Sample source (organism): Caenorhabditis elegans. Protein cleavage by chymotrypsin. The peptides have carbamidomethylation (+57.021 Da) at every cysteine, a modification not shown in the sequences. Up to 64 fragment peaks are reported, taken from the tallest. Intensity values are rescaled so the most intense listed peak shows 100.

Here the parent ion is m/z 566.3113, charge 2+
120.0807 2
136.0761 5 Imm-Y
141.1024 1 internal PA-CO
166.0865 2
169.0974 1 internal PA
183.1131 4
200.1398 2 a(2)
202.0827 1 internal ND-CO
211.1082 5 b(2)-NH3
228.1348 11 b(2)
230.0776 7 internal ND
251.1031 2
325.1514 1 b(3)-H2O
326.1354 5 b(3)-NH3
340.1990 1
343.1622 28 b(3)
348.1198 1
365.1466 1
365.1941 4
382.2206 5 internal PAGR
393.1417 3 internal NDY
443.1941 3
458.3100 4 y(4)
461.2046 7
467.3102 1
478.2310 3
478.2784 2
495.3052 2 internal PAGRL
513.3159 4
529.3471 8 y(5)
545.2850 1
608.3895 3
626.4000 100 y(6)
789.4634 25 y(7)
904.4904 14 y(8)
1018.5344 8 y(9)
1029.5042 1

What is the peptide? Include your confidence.
  INDYPAGRLL	confident, 99%